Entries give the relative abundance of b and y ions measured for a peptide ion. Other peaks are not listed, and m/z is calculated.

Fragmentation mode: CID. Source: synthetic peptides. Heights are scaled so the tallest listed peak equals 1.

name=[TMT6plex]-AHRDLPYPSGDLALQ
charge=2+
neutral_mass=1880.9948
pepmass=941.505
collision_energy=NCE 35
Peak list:
[301.207, 0.02] b1
[438.266, 0.02] b2
[444.282, 0.01] y4
[541.801, 0.02] b7 2+
[559.309, 0.02] y5
[590.327, 0.02] b8 2+
[594.367, 0.03] b3
[616.330, 0.02] y6
[633.843, 0.04] b9 2+
[662.354, 0.06] b10 2+
[703.362, 0.02] y7
[709.394, 0.51] b4
[719.867, 0.70] b11 2+
[776.409, 0.20] b12 2+
[791.405, 0.02] y14 2+
[800.415, 0.25] y8
[811.928, 0.62] b13 2+
[822.478, 0.25] b5
[868.470, 1.00] b14 2+
[919.531, 0.15] b6
[963.478, 0.02] y9
[1060.531, 0.13] y10
[1082.594, 0.31] b7
[1173.615, 0.21] y11
[1179.647, 0.03] b8
[1266.679, 0.01] b9
[1438.728, 0.06] b11
[1444.743, 0.02] y13
[1551.812, 0.03] b12
[1581.802, 0.04] y14
[1622.849, 0.03] b13
//

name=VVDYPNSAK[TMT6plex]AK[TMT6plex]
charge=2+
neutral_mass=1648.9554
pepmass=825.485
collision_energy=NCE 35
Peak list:
[314.171, 0.03] b3
[376.276, 0.04] y1
[447.313, 0.03] y2
[481.824, 0.02] y5 2+
[538.845, 0.02] y6 2+
[587.371, 0.21] y7 2+
[668.903, 1.00] y8 2+
[726.417, 0.15] y9 2+
[775.362, 0.03] b7
[804.571, 0.06] y3
[875.608, 0.02] y4
[962.640, 0.03] y5
[1076.683, 0.02] y6
[1173.736, 0.10] y7
[1203.657, 0.02] b9
[1274.694, 0.03] b10
//

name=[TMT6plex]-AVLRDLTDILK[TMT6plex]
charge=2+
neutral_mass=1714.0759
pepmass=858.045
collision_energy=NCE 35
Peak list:
[301.207, 0.04] b1
[376.276, 0.29] y1
[400.276, 0.06] b2
[489.360, 0.13] y2
[499.813, 0.02] b7 2+
[513.360, 0.05] b3
[557.327, 0.09] b8 2+
[601.869, 0.07] y8 2+
[602.444, 0.78] y3
[613.869, 0.03] b9 2+
[658.411, 0.01] y9 2+
[669.461, 0.08] b4
[670.411, 0.07] b10 2+
[707.945, 0.02] y10 2+
[717.471, 0.06] y4
[784.488, 0.24] b5
[818.518, 0.07] y5
[897.572, 0.02] b6
[931.603, 0.21] y6
[998.620, 0.04] b7
[1046.630, 0.13] y7
[1113.646, 1.00] b8
[1202.731, 0.01] y8
[1226.731, 0.07] b9
[1315.815, 0.01] y9
[1339.815, 0.14] b10
[1414.883, 0.01] y10
//